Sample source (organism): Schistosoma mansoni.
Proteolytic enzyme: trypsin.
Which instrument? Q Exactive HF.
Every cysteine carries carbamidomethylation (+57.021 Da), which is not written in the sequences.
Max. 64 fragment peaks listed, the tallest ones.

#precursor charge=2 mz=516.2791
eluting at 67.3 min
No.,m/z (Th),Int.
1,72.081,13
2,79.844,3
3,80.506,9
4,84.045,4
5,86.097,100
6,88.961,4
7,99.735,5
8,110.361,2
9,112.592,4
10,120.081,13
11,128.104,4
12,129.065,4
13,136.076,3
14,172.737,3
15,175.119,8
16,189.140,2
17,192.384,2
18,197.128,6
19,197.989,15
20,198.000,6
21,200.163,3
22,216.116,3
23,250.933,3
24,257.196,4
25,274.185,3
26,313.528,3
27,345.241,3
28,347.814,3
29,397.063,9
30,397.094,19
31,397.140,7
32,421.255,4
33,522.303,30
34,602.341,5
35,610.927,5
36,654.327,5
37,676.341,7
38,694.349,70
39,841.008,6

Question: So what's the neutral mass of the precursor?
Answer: That works out to 1030.544 Da: (m/z − 1.00728) × 2.

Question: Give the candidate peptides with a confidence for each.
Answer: (-17.03)-QIIGDTFVR
Conf.: 0.99
Also possible: -

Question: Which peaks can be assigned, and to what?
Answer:
immonium L/I: 86.097
y6+: 694.349
y4+: 522.303
immonium V: 72.081
immonium F: 120.081
y1+: 175.119
y6-H2O+: 676.341
a2+: 197.128
a1+: 84.045
y3+: 421.255
y2+: 274.185

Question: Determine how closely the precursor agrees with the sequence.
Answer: By calculation the m/z is 516.2796, which means an error of -1.1 ppm.

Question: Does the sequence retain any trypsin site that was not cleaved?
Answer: The peptide contains none.

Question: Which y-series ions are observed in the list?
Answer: y1, y2, y3, y4 and y6.

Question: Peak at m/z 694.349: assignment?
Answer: The ion y6+ gives the peak at m/z 694.349; it corresponds to the last 6 residues (GDTFVR), charge 1+.